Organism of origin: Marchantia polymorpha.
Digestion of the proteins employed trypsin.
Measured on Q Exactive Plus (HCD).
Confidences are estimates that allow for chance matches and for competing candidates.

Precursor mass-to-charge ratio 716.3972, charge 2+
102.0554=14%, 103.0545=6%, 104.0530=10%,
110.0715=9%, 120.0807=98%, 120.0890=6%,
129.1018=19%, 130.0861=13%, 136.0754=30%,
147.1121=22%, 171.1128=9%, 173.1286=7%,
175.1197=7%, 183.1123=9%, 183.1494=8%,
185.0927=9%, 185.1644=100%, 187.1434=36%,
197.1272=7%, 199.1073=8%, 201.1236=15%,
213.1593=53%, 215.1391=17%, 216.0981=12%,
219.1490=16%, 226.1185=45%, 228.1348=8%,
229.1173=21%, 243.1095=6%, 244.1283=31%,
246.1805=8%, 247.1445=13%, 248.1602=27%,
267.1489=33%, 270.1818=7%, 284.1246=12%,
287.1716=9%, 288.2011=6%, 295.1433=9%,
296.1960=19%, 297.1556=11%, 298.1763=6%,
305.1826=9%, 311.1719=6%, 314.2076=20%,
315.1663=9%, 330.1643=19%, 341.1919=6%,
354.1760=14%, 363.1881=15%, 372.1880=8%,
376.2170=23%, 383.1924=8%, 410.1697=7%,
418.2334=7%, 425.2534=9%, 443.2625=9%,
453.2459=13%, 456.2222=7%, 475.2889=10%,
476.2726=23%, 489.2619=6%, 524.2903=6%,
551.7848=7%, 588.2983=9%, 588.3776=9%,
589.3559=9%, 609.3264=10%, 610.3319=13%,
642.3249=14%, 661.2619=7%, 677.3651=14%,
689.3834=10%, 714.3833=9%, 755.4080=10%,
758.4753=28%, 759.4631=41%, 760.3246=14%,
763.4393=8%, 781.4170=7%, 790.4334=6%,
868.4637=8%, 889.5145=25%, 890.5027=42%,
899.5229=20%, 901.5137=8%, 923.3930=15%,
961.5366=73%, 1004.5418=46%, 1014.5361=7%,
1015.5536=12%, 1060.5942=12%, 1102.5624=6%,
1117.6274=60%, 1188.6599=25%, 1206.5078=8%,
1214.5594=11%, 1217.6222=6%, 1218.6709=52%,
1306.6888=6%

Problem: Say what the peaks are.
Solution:
ion	m/z
y1	147.1121
y2	248.1602
y3	363.1881
y4	476.2726
y5	589.3559
y7	759.4631
y8	890.5027
y9	961.5366
y10	1060.5942
y11	1117.6274
y12	1188.6599
b3	244.1283
b4	315.1663
b5	372.1880
y1-H2O	129.1018
y1-NH3	130.0861
b3-H2O	226.1185
b4-H2O	297.1556
b5-H2O	354.1760
b6-H2O	453.2459
b7-H2O	524.2903
a4	287.1716
internal-VAG	228.1348
internal-LDT	330.1643
imm(M)	104.0530

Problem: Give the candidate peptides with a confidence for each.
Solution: GSVAGVAMGLILDTK
P(correct): 99%

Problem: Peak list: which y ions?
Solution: y1, y2, y3, y4, y5, y7, y8, y9, y10, y11 and y12.

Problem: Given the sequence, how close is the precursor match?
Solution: Calc. m/z 716.3974, error -0.3 ppm.

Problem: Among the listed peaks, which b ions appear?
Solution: b3, b4 and b5.

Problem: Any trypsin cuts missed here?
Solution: The peptide contains none.